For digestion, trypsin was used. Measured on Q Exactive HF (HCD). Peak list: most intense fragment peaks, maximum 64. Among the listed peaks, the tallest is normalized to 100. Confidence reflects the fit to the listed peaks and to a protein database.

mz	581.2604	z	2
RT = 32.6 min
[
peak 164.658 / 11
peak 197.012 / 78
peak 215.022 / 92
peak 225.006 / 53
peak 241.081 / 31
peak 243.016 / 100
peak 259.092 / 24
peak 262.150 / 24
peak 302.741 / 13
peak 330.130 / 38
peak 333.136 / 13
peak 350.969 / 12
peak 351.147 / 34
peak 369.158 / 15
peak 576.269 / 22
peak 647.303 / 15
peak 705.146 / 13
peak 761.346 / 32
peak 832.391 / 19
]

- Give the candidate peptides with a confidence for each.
  (+42.01)-SEAANAAGADSR (prob. 0.99)

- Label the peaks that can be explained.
  241.081: b2-H2O; 259.092: b2; 262.150: y2; 330.130: b3; 576.269: y6; 647.303: y7; 761.346: y8; 832.391: y9

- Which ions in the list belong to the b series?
  b2 and b3.

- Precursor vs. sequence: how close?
  m/z (calc) = 581.2602; error = +0.4 ppm.

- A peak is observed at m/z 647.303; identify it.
  The identity of the m/z 647.303 peak is y7: the last 7 residues (AAGADSR), charge 1+.

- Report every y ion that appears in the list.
  y2, y6, y7, y8 and y9.